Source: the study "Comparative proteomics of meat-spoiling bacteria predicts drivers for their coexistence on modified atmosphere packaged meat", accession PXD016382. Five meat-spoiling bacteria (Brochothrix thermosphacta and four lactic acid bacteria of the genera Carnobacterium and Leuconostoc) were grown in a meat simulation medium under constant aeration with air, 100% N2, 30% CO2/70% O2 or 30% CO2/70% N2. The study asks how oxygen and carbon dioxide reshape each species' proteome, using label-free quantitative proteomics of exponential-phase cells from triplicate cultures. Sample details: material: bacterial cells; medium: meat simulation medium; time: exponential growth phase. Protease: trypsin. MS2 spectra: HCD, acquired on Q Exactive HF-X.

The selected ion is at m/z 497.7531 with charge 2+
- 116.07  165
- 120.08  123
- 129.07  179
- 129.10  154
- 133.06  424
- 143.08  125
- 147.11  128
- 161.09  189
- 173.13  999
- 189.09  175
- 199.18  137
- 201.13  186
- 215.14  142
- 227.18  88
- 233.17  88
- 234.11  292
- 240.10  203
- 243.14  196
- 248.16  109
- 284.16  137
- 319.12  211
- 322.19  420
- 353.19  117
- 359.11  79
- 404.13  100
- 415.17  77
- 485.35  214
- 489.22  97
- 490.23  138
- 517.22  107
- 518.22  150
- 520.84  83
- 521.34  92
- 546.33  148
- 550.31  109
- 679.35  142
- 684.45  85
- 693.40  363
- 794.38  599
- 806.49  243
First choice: SLDELDFR - 98%
Modifications: none
Precursor error: +15.0 ppm
Intensity explained: 33%
Cleavages seen: 4 of 7
Taxon: Carnobacterium divergens
Precursor neutral mass: 993.492 Da
Residues whose order the peaks leave open: S1-L2, L5-D6, F7-R8
Interpreted peaks: 173.13 a2+, 794.38 y6+, 322.19 y2+, 201.13 b2+, 679.35 y5+, 120.08 Imm-F, 550.31 y4+